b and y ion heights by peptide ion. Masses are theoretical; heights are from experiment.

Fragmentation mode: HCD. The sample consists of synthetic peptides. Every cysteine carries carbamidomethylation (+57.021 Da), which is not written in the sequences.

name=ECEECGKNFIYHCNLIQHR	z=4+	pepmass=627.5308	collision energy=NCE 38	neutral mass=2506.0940
m/z	Rel. Int.	ion
175.119	0.764	y1
290.081	0.302	b2
312.178	0.381	y2
414.205	0.065	y9+++
419.123	0.089	b3
440.236	1.000	y3
470.743	0.089	y7++
539.272	0.687	y8++
553.320	0.591	y4
620.804	0.332	y9++
653.986	0.092	y15+++
666.405	0.267	y5
677.346	0.177	y10++
750.880	0.095	y11++
780.448	0.579	y6
807.902	0.193	y12++
900.460	0.082	y14++
940.478	0.843	y7
980.475	0.047	y15++
1077.537	0.270	y8
1240.600	0.214	y9
1353.684	0.039	y10
1500.753	0.037	y11
$$$$

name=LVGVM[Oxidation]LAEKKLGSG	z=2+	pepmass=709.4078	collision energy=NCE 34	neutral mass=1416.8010
m/z	Rel. Int.	ion
163.071	0.121	y2
213.160	0.750	b2
220.093	0.082	y3
270.181	1.000	b3
333.177	0.072	y4
369.250	0.140	b4
395.227	0.042	y8++
451.769	0.068	y9++
461.272	0.451	y5
516.285	0.140	b5
525.287	0.443	y10++
543.323	0.105	b10++
574.821	0.169	y11++
589.367	0.374	y6
599.865	0.080	b11++
603.332	0.734	y12++
628.376	0.035	b12++
629.369	0.028	b6
652.866	0.232	y13++
671.892	0.014	b13++
700.406	0.135	b7
718.409	0.316	y7
789.446	0.533	y8
829.449	0.015	b8
902.531	0.341	y9
957.544	0.015	b9
1049.566	0.253	y10
1085.639	0.052	b10
1148.634	0.014	y11
1205.656	0.175	y12
$$$$

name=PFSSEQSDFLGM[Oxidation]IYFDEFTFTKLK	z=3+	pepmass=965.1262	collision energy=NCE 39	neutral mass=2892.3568
m/z	Rel. Int.	ion
147.113	0.387	y1
245.128	0.533	b2
260.197	0.474	y2
332.160	0.644	b3
388.292	0.405	y3
419.193	0.119	b4
489.340	0.469	y4
548.235	0.291	b5
636.408	0.354	y5
676.294	0.379	b6
737.456	0.268	y6
763.326	0.215	b7
878.353	1.000	b8
884.524	0.197	y7
1013.567	0.180	y8
1025.421	0.592	b9
1128.594	0.278	y9
1138.505	0.097	b10
1195.527	0.210	b11
1275.662	0.421	y10
1438.725	0.251	y11
$$$$

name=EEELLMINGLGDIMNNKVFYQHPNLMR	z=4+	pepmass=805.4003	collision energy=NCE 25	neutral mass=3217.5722
m/z	Rel. Int.	ion
175.119	0.112	y1
259.092	0.315	b2
384.203	0.059	y6++
388.135	0.506	b3
501.219	0.306	b4
529.764	0.037	y8++
554.284	0.028	y13+++
603.298	0.094	y9++
614.303	0.220	b5
630.339	0.391	y5
635.659	0.050	y15+++
652.832	0.034	y10++
674.001	0.044	y16+++
693.008	0.204	y17+++
716.880	0.027	y11++
730.703	0.118	y18+++
745.344	0.162	b6
749.710	0.347	y19+++
767.398	0.147	y6
773.901	0.072	y12++
787.725	1.000	y20+++
825.419	0.925	y21+++
830.922	0.129	y13++
858.428	0.112	b7
863.754	0.250	b22+++
869.099	0.861	y22+++
895.457	0.115	y7
896.443	0.372	y14++
906.794	0.333	y23+++
944.489	0.142	y24+++
952.985	0.212	y15++
987.503	0.097	y25+++
1010.498	0.178	y16++
1029.492	0.059	b9
1030.517	0.194	y26+++
1039.009	0.901	y17++
1058.520	0.063	y8
1095.551	0.138	y18++
1124.062	0.273	y19++
1181.083	0.362	y20++
1205.588	0.088	y9
1237.625	0.124	y21++
1303.145	0.046	y22++
1304.657	0.080	y10
$$$$

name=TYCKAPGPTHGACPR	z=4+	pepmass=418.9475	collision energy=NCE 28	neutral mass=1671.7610
m/z	Rel. Int.	ion
175.119	0.023	y1
265.118	0.054	b2
272.172	0.035	y2
277.126	0.017	b4++
299.145	0.032	y8+++
312.644	0.021	b5++
349.164	0.235	y6++
350.503	0.165	y10+++
361.171	0.021	b6++
374.182	0.003	y11+++
399.687	0.039	y7++
416.880	0.030	y12+++
425.149	0.018	b3
432.202	0.056	y3
438.208	0.005	b8++
448.214	0.195	y8++
470.224	0.365	y13+++
476.725	0.363	y9++
503.239	0.073	y4
524.578	0.138	y14+++
525.251	1.000	y10++
553.244	0.006	b4
560.261	0.398	y5
560.769	0.343	y11++
624.281	0.040	b5
624.817	0.102	y12++
697.320	0.146	y6
704.832	0.020	y13++
798.368	0.059	y7
895.420	0.026	y8
952.442	0.043	y9
1049.495	0.015	y10
$$$$

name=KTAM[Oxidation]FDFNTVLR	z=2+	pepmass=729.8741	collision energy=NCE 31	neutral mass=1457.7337
m/z	Rel. Int.	ion
175.119	0.445	y1
230.150	0.211	b2
288.203	0.129	y2
301.187	0.118	b3
387.271	0.095	y3
448.222	0.034	b4
488.319	0.115	y4
536.742	0.031	b9++
579.784	0.118	y9++
595.291	0.053	b5
602.362	0.201	y5
615.303	0.046	y10++
665.827	0.046	y11++
710.318	0.148	b6
749.430	0.878	y6
864.457	0.608	y7
971.429	0.027	b8
1011.526	1.000	y8
1072.477	0.038	b9
1158.561	0.218	y9
1171.545	0.062	b10
1229.598	0.471	y10
1284.629	0.045	b11
1330.646	0.400	y11
$$$$